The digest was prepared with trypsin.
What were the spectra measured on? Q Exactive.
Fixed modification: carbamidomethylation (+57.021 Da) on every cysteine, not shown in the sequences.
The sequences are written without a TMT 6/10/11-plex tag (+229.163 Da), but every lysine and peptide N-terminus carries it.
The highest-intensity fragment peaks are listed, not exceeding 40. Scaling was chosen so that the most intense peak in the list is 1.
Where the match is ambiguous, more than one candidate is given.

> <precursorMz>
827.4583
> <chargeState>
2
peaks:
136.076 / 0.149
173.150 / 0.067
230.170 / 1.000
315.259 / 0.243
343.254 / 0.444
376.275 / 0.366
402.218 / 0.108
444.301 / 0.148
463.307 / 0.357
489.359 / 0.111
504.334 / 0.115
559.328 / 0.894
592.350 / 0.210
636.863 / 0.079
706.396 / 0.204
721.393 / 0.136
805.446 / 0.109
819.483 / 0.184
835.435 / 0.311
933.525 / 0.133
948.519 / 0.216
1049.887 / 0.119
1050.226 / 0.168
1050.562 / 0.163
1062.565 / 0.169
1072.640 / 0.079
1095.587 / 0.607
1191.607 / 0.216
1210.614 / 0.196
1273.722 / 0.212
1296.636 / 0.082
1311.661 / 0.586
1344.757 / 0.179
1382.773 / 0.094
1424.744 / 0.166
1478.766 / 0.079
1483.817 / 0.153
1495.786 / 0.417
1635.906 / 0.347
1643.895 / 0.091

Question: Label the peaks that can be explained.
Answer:
230.170	whole tag
559.328	b3
1095.587	y7
1311.661	y9
343.254	b1
376.275	y1
463.307	y2
835.435	y5
315.259	a1
948.519	y6
1191.607	b8
592.350	y3
706.396	b4
1210.614	y8
819.483	b5
1062.565	b7
444.301	b2
721.393	y4
933.525	b6

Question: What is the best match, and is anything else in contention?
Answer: ITDFLNEESK
Chance of being right: 0.99

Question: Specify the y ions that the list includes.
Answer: y1, y2, y3, y4, y5, y6, y7, y8 and y9.